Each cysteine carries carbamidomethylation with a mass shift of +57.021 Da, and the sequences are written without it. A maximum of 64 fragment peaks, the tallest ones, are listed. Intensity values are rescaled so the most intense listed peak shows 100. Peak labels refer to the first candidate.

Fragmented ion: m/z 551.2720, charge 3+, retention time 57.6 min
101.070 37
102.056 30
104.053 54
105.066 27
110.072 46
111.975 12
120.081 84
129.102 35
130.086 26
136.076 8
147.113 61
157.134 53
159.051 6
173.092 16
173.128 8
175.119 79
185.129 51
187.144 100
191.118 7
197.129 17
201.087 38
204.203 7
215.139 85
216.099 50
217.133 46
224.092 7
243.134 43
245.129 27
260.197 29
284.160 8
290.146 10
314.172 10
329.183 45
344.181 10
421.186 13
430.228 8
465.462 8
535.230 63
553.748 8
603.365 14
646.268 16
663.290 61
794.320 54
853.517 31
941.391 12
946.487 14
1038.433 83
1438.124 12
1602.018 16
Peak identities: y1 +R (175.12) | y2 +D (290.15) | y3 +M (421.19) | y4 +N (535.23) | y5 +Q (663.29) | y6 +M (794.32) | y7 +F (941.39) | y8 +P (1038.43) | b2 +TL (215.14) | b4 +SQ (430.23) | y5-NH3 (646.27) | b2-H2O (197.13) | b3-H2O (284.16) | a2 (187.14) | internal LA-CO (157.13) | internal LA (185.13) | internal SQ (216.10) | internal PF-CO (217.13) | internal PF (245.13) | internal LSQ (329.18) | imm(Q) (101.07) | imm(M) (104.05) | imm(F) (120.08)
Call: TLSQLAPFMQNMDR (almost certain, 99%)
Elemental formula: C70H114N20O22S2 | Error: +5.1 ppm | Backbone bonds with an ion: 10 of 13 | From protein: Oligoendopeptidase F (TPE_0617, S5ZYI4) | Stretches of unproven order: T1-L2, S3-Q4, L5-A6

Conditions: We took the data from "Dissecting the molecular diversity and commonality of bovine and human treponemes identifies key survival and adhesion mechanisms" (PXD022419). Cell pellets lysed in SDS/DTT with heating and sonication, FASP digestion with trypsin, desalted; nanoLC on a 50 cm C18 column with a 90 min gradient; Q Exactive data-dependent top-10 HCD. Digestion enzyme: trypsin. What were the spectra measured on? Q Exactive.